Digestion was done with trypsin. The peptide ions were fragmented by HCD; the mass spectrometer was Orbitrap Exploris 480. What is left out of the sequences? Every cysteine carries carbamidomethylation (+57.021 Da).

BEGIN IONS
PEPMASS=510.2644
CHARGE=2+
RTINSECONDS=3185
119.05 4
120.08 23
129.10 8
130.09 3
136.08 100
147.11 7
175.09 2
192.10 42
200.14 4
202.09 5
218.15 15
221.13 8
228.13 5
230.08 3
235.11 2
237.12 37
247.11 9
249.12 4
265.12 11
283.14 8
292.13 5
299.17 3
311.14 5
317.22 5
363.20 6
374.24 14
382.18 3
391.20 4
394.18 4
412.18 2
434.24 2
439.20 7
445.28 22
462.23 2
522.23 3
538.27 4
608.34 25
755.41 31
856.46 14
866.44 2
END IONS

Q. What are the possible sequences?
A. YTFYAGVAK
ID confidence: confident, 99%

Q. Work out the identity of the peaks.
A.
ion	m/z
immonium Y	136.08
a2	237.12
y7	755.41
y6	608.34
immonium F	120.08
y5	445.28
y2	218.15
y4	374.24
y8	856.46
b2	265.12
b2-18	247.11
internal TF-28	221.13
internal FY-28	283.14
y1-18	129.10
y1	147.11
internal FYAG	439.20
internal AGV	228.13
internal FY	311.14
internal YAG	292.13
y3	317.22
b3-18	394.18
y2-18	200.14
internal YAGV	391.20
internal TF	249.12
internal AGVA	299.17
internal FYA	382.18
y1-17	130.09
b3	412.18
internal YA	235.11